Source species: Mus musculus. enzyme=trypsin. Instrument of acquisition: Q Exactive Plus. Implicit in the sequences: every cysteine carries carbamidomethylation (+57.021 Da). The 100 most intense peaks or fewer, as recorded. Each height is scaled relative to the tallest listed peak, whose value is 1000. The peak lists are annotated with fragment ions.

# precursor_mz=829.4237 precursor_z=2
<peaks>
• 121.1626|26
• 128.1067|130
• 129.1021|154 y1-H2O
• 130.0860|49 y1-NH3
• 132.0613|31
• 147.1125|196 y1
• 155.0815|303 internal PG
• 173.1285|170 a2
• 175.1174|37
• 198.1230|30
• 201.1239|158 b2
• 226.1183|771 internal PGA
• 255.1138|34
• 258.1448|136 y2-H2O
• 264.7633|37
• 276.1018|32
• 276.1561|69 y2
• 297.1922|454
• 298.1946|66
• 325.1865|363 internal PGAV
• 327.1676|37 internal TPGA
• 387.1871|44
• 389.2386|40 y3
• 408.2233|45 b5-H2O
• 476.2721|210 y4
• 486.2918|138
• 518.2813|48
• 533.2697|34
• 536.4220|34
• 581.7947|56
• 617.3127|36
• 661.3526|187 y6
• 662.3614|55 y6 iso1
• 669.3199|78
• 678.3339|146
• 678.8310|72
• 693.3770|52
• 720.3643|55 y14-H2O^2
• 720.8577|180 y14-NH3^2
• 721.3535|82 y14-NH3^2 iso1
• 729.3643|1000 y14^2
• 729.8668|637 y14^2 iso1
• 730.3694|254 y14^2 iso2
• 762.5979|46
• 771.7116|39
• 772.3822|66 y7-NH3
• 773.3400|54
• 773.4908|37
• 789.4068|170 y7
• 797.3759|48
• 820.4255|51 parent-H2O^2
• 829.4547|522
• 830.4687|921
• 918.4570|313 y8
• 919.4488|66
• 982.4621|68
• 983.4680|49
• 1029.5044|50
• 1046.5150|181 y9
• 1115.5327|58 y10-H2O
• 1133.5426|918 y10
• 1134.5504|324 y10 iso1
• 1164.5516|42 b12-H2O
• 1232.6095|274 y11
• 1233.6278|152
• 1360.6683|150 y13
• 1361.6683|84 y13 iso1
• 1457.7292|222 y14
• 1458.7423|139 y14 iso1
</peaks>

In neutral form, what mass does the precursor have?
Taking the proton mass 1.00728 off the m/z and then multiplying by 2 gives 1656.833 Da.

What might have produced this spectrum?
VTPGAVSQEQGQSLEK
Est. probability: 0.99

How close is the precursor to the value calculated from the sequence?
The error is +0.6 ppm relative to the theoretical m/z of 829.4232.